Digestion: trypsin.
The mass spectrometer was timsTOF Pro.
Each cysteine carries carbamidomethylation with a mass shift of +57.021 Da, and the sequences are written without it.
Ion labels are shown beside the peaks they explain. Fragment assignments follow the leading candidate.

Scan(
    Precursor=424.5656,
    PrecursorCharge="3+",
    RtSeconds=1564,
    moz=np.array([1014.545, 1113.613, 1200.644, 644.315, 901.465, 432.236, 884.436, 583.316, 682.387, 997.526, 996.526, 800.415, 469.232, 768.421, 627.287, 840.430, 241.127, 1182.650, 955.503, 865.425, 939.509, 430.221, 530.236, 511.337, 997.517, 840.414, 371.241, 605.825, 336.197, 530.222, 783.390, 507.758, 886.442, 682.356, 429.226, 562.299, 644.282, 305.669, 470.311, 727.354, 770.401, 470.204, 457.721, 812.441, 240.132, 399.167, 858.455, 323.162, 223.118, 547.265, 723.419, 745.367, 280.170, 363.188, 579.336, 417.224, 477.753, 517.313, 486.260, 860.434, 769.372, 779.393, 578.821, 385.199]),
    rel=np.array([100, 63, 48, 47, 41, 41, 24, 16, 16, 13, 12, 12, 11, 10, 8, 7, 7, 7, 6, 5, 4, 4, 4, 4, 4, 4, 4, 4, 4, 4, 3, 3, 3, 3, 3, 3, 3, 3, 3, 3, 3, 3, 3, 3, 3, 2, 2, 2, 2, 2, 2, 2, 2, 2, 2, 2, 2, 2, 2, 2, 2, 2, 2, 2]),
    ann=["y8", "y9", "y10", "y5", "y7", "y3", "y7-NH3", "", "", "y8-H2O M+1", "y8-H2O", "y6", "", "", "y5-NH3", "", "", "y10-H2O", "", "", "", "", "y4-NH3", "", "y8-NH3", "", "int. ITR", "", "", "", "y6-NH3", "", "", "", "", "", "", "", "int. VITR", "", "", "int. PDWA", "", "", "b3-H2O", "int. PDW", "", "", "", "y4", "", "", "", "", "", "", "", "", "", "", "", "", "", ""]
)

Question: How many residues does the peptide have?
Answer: Peptide length = 11 residues.

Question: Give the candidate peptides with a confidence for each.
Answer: ASVITRPDWAR
Assignment confidence: high

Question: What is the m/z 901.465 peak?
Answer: m/z 901.465 is identified as y7, representing the last 7 residues (TRPDWAR), charge 1+.

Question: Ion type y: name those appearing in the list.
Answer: y3, y4, y5, y6, y7, y8, y9 and y10.